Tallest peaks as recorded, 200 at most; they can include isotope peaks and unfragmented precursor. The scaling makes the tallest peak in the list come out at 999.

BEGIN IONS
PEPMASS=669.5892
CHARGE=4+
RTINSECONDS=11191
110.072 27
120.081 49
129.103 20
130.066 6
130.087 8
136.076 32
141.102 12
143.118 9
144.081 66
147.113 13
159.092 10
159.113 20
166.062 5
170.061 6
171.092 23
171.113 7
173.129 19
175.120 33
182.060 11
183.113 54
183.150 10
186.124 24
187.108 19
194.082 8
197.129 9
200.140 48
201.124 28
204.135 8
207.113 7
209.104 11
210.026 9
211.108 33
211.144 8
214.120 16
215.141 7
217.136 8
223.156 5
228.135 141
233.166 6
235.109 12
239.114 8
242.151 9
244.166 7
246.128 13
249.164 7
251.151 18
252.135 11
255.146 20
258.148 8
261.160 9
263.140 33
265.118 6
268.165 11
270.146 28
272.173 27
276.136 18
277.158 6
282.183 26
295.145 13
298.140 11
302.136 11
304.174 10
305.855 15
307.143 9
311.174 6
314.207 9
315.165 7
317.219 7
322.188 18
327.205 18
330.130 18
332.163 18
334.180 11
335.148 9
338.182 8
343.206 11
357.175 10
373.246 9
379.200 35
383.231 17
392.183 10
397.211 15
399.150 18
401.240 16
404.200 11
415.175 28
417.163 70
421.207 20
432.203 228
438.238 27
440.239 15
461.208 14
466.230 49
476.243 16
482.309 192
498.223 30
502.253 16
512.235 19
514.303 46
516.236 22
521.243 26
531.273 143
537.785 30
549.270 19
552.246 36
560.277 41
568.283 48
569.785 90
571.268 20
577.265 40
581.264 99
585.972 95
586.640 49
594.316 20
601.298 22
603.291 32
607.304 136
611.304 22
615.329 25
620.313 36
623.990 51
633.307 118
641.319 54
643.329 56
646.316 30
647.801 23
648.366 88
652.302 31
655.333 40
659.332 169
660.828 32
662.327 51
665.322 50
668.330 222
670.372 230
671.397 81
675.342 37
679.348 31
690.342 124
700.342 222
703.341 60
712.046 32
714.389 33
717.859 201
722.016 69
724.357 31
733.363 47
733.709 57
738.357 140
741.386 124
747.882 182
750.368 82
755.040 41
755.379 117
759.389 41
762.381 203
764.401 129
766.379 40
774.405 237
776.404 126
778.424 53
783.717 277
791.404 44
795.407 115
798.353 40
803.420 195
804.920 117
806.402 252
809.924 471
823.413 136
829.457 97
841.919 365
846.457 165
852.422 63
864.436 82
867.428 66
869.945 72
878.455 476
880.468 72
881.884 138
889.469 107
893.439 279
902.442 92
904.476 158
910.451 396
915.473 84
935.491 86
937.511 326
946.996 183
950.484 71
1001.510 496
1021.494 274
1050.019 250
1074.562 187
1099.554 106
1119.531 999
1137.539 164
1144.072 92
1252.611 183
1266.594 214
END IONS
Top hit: LNVSVDDIHALVM[+15.9949]GGHGDTM[+15.9949]VPLPR, probability 90%
Modified residues: oxidation on M13 and oxidation on M20; Chemical formula: C114H187N33O37S2; Calculated monoisotopic mass: 2674.3207 Da; Error: +2.6 ppm; Share of listed intensity explained: 31%; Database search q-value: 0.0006; Order not fixed by the main ion series: S4-I8, L11-M13, G17-D18, T19-V21, P22-L23
Peak assignments: {"110.072": "H immonium", "175.120": "y1", "200.140": "a2", "211.108": "b2-NH3", "228.135": "b2", "255.146": "y2-NH3", "272.173": "y2", "302.136": "internal-SVD", "322.188": "internal-IHA", "327.205": "b3", "330.130": "internal-VDD", "397.211": "b4-NH3", "417.163": "internal-SVDD", "482.309": "y4", "537.785": "y10-CH4SO 2+", "569.785": "y10 2+", "607.304": "y17 3+", "611.304": "b6-NH3", "641.319": "y24 4+", "774.405": "y15-CH4SO 2+", "783.717": "y22 3+", "806.402": "y15 2+", "809.924": "y16-CH4SO 2+", "829.457": "y7", "841.919": "y16 2+", "878.455": "y17-CH4SO 2+", "910.451": "y17 2+", "937.511": "y9-CH4SO", "1001.510": "y9", "1137.539": "b22-NH3 2+", "1252.611": "y12"}

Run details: The study covers Homo sapiens and Toxoplasma gondii RH. The sample: strain: RH AP2XII-1 mAID / AP2XI-2 mAID; material: infected human foreskin fibroblast cells; genotype: AP2XII-1 and AP2XI-2 conditional double knockdown (auxin-inducible degron); treatment: indole-3-acetic acid (AP2 depletion); time: 48 h; medium: DMEM with 10% fetal bovine serum. The protease used was trypsin. Acquired on Q Exactive HF.